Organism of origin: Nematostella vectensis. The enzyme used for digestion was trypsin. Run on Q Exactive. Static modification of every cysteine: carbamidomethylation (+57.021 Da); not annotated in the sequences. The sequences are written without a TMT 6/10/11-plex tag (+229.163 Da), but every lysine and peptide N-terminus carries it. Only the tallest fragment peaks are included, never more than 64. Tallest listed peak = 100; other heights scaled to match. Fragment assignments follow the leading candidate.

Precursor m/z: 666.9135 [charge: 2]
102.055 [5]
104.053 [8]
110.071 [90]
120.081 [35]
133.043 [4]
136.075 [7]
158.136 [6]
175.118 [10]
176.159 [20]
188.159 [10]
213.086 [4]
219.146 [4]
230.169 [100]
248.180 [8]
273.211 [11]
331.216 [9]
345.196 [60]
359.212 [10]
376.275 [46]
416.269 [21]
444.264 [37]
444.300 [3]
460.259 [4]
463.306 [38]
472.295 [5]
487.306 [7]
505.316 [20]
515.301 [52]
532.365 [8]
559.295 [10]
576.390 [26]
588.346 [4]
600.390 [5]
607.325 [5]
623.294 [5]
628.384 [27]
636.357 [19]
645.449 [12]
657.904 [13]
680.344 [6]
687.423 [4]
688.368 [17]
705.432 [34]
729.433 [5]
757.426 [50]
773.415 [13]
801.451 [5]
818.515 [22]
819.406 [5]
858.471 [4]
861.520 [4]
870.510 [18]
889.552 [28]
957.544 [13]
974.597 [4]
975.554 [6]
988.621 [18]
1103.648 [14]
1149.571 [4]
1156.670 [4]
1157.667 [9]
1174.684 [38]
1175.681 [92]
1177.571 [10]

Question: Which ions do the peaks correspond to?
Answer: 102.055 immonium E; 230.169 tag ion; 345.196 b1; 376.275 y1; 416.269 a2; 444.264 b2; 463.306 y2; 487.306 a3; 515.301 b3; 576.390 y3; 600.390 a4; 628.384 b4; 657.904 precursor-H2O++; 687.423 y4-H2O; 705.432 y4; 729.433 a5; 757.426 b5; 818.515 y5; 870.510 b6; 889.552 y6; 957.544 b7; 988.621 y7

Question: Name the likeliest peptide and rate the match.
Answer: DVAIEISK (confidence 99%)

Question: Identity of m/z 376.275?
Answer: m/z 376.275 is assigned as y1, that is, the last residue (K), charge 1+.

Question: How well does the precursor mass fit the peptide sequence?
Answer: Since the calculated m/z is 666.9106, the error works out to +4.4 ppm.